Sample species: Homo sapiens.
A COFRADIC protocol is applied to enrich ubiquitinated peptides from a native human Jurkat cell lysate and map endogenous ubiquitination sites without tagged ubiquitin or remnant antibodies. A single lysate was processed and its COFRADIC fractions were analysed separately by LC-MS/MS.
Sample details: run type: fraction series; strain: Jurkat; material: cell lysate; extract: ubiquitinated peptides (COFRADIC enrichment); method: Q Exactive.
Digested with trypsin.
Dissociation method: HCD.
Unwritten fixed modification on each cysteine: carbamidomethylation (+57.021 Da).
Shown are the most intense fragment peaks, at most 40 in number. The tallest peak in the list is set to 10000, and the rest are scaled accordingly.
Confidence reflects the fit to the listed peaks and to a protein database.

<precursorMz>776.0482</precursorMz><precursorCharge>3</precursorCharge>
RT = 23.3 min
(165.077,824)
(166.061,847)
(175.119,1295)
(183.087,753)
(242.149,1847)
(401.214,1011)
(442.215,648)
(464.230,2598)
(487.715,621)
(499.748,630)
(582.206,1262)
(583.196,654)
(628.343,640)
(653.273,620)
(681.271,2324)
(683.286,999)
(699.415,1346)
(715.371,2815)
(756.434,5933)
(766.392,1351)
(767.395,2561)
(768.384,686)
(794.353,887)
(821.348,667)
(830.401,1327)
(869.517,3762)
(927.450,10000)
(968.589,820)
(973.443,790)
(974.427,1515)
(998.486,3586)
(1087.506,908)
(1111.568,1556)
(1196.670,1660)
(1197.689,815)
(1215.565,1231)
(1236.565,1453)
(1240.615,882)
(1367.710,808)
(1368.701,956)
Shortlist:
- [Carbamyl]-IQQESGCKIQIAPDSGGLPER - favoured
- IQQESGCK[Carbamyl]IQIAPDSGGLPER - outside chance
The fragments leave the site open.
From protein: Far upstream element-binding protein 1 (FUBP1, Q96AE4); Measured neutral mass: 2325.123 Da
What each peak is (best match): 175.12: y1 +R; 401.21: y3 +PE; 628.34: y6 +GGL; 715.37: y7 +S; 830.40: y8 +D; 927.45: y9 +P; 464.23: y9^2; 998.49: y10 +A; 499.75: y10^2; 1111.57: y11 +I; 974.43: b8; 487.72: b8^2; 1087.51: b9 +I; 1215.57: b10 +Q; 242.15: int. IQ